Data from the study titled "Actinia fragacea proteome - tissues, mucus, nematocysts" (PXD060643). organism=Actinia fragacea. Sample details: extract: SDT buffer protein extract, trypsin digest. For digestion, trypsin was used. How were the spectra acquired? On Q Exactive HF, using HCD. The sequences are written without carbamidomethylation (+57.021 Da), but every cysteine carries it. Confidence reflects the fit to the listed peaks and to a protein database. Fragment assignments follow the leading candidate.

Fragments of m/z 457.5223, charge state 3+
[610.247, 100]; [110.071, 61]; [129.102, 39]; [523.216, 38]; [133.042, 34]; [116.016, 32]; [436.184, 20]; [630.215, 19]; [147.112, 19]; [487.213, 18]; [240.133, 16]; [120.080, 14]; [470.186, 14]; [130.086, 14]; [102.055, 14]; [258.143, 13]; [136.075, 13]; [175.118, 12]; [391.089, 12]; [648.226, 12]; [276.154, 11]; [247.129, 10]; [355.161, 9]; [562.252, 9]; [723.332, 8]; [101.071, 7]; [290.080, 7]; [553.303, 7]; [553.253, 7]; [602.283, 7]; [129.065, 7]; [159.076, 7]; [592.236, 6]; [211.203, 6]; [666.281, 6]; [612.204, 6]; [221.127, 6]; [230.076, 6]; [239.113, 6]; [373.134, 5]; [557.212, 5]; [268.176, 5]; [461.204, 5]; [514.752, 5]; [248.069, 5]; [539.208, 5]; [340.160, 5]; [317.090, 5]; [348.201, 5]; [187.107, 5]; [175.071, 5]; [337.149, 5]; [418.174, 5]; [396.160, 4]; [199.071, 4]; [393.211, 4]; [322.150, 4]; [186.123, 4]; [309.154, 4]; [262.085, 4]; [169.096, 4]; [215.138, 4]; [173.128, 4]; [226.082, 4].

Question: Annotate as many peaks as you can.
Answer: y1 = 147.11 | y2 = 276.15 | y3 = 436.18 | y4 = 523.22 | y5 = 610.25 | y6 = 723.33 | y9++ = 557.21 | b2 = 258.14 | b5 = 648.23 | y1-H2O = 129.10 | y1-NH3 = 130.09 | y3-H2O = 418.17 | y5-H2O = 592.24 | b2-H2O = 240.13 | b3-H2O = 355.16 | b4-H2O = 470.19 | b5-H2O = 630.22 | a1 = 102.06 | internal-SS = 175.07 | internal-SC = 248.07 | internal-CE-CO = 262.09 | internal-CE = 290.08 | internal-DDC = 391.09 | imm(C(cam)) = 133.04

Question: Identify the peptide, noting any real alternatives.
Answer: EKDDCLSSCEK
Estimated probability: 99%
Other candidates: none found

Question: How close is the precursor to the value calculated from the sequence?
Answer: The m/z should be 457.5236 in theory, so the error is -2.8 ppm.

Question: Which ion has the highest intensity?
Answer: m/z 610.247 = y5; the last 5 residues (SSCEK), charge 1+.